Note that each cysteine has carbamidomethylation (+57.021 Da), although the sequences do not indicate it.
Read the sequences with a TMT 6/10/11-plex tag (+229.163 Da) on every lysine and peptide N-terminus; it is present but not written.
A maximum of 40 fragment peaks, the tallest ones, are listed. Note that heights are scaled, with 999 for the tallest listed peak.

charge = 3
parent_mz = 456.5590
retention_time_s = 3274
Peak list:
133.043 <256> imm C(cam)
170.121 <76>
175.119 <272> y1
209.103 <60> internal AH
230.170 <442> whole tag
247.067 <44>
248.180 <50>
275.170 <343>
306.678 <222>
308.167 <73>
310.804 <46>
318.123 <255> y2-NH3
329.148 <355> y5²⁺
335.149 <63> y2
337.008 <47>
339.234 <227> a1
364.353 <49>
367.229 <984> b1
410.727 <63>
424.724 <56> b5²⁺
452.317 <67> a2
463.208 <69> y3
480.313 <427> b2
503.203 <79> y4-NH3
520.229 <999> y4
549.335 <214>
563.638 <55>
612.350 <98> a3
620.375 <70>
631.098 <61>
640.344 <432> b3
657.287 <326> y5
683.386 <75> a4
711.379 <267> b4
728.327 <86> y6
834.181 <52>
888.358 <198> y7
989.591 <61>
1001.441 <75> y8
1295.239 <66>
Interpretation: HLCAHGQCR 0.99
Modified residues: only the fixed ones | Elemental formula: C52[13C]4H91N20[15N]O15S2 | Monoisotopic mass: 1366.6549 Da | Precursor mass error: +0.2 ppm | Bond coverage: 8 of 8 | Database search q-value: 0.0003 | From protein: Latent-transforming growth factor beta-binding protein 1 (LTBP1, Q14766) | Residues: 1128-1136

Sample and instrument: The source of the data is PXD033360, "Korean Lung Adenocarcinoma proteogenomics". The sample is from Homo sapiens. Sample details: material: lung tissue; clinical group: never-smoker lung adenocarcinoma without EGFR or ALK alteration; extract: tryptic peptides, high-pH reversed-phase fraction, global proteome; fraction: 14. Protease: trypsin. The spectra come from Q Exactive, and fragmentation was by HCD.